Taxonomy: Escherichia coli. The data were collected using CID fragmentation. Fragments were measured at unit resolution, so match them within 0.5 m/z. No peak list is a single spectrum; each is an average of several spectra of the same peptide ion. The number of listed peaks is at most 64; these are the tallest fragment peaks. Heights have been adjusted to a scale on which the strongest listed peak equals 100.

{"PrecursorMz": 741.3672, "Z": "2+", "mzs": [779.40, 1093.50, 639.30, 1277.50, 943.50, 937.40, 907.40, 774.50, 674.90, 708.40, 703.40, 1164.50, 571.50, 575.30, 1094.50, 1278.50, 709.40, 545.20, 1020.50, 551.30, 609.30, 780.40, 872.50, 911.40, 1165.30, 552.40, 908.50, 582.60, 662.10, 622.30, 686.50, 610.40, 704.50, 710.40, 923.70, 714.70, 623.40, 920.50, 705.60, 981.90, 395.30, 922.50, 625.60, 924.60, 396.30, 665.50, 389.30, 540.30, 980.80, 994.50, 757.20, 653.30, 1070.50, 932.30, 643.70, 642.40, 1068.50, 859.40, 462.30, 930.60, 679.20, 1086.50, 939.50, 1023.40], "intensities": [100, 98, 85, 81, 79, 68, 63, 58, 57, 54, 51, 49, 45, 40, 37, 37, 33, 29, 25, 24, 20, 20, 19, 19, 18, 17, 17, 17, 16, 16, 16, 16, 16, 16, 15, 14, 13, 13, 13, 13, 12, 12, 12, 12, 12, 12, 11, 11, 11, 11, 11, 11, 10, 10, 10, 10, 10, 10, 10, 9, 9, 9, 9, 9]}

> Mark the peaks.
389.30,y4
462.30,b4
545.20,y6
575.30,b5
703.40,b6
704.50,b6 M+1
708.40,y7
779.40,y8
780.40,y8 M+1
907.40,y9
908.50,y9 M+1
937.40,b8
994.50,b9
1020.50,y10
1093.50,b10
1094.50,b10 M+1
1164.50,b11
1165.30,b11 M+1
1277.50,b12
1278.50,b12 M+1

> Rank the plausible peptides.
NAEFLQAYGVAIAD (0.99)